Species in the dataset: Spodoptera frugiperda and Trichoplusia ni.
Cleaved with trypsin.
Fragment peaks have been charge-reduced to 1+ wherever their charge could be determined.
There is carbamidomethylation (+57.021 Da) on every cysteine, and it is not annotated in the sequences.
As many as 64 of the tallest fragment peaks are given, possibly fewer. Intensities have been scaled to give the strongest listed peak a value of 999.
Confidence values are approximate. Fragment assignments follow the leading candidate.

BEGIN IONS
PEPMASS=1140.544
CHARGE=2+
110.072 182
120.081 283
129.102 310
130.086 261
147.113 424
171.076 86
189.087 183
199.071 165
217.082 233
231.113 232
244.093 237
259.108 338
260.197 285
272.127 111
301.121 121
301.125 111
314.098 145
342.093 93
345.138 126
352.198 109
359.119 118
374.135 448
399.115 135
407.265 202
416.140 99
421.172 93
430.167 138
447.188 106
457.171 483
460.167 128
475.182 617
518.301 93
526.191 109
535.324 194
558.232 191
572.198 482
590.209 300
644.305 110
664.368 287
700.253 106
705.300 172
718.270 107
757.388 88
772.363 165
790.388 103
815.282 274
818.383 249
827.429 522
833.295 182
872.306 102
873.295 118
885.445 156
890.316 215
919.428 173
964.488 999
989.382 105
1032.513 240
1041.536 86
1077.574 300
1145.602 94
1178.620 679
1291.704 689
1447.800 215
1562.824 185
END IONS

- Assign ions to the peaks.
  110.072 -> Imm-H, 120.081 -> Imm-F, 129.102 -> y1-18, 130.086 -> y1-17, 147.113 -> y1, 189.087 -> DT-28 internal, 199.071 -> DT-18 internal, 217.082 -> DT internal, 231.113 -> a2, 244.093 -> DQ internal, 259.108 -> b2, 260.197 -> y2, 345.138 -> TDQ internal, 352.198 -> TIH internal, 359.119 -> DQD internal, 374.135 -> b3, 407.265 -> y3, 416.140 -> DQDG internal, 421.172 -> YEQ internal, 447.188 -> a4, 457.171 -> b4-18, 460.167 -> DTDQ internal, 475.182 -> b4, 518.301 -> y4-17, 535.324 -> y4, 558.232 -> HYEQ internal, 572.198 -> b5-18, 590.209 -> b5, 664.368 -> y5, 700.253 -> b6-18, 718.270 -> b6, 815.282 -> b7-18, 827.429 -> y6, 833.295 -> b7, 872.306 -> b8-18, 873.295 -> b8-17, 890.316 -> b8, 964.488 -> y7, 989.382 -> b9, 1077.574 -> y8, 1178.620 -> y9, 1291.704 -> y10, 1447.800 -> y12, 1562.824 -> y13

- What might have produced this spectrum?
  #1 (-17.03)-QFDTDQDGVITIHYEQFLK (prob. 99%)